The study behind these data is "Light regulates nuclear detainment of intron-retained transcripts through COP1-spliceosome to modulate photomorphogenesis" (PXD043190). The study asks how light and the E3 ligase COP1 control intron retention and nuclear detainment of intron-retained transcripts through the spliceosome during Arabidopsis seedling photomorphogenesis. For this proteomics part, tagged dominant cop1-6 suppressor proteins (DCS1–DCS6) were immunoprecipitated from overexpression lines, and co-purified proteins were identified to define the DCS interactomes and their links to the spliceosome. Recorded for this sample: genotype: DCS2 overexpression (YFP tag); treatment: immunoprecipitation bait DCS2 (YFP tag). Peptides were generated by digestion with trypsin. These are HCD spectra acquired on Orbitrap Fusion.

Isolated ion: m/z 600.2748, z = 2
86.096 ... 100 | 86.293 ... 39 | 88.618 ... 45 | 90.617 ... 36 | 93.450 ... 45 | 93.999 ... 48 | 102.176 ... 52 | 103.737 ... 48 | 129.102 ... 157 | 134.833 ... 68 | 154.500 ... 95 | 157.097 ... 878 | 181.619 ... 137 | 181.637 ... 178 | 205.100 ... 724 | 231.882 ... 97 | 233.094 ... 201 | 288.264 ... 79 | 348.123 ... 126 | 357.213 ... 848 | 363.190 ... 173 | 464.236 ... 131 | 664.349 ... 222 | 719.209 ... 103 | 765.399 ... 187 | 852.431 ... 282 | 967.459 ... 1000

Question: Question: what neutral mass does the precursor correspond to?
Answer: The expression (m/z − 1.00728) × 2 evaluates to 1198.535 Da.

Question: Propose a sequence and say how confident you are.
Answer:
1. TMDSTSLTSEK: 99%

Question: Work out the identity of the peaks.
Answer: y(3) = 363.190 | y(4) = 464.236 | y(6) = 664.349 | y(7) = 765.399 | y(8) = 852.431 | y(9) = 967.459 | b(2) = 233.094 | b(3) = 348.123 | y(1)-18 = 129.102 | a(2) = 205.100 | imm(L/I) = 86.096